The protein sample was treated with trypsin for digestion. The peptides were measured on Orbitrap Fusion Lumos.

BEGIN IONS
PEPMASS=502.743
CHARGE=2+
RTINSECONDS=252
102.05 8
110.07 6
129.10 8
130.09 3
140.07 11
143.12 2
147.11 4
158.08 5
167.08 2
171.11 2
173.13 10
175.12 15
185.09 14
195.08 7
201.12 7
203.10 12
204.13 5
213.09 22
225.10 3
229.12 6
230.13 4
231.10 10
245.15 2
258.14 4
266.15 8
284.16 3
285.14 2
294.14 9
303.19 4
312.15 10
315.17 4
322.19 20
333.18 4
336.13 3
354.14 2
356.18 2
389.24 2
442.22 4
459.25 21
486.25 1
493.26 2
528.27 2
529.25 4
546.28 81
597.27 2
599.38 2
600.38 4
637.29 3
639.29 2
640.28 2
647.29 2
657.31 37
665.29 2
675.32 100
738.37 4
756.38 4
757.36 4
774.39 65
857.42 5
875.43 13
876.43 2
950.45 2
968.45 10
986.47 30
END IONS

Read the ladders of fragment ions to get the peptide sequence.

Since the precursor at m/z 502.743 has charge 2+, its neutral mass is 1003.471 Da.

The y series goes from the C-terminus, and its starting value is water plus a proton (19.018):
y1 175.12: +156.10 = R
y2 322.19: +147.07 = F
y3 459.25: +137.06 = H
y4 546.28: +87.03 = S
y5 675.32: +129.04 = E
y6 774.39: +99.07 = V
y7 875.43: +101.04 = T
How far from the last y ion to MH+? 129.05 = E

For the matched peptide, ETVESHFR, the calculated mass is 1003.472 Da.

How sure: 0.99
Marked peaks: 175.12 [y1]; 322.19 [y2]; 459.25 [y3]; 546.28 [y4]; 675.32 [y5]; 774.39 [y6]; 875.43 [y7]; 231.10 [b2]; 442.22 [y3-NH3]; 528.27 [y4-H2O]; 529.25 [y4-NH3]; 657.31 [y5-H2O]; 756.38 [y6-H2O]; 757.36 [y6-NH3]; 857.42 [y7-H2O]; 213.09 [b2-H2O]; 312.15 [b3-H2O]; 665.29 [b6-H2O]; 102.05 [a1]; 203.10 [a2]; 173.13 [internal TV-CO]; 201.12 [internal TV]; 225.10 [internal SH]; 229.12 [internal VE]; 285.14 [internal HF]; 336.13 [internal ESH-H2O]; 354.14 [internal ESH]; 110.07 [immonium H]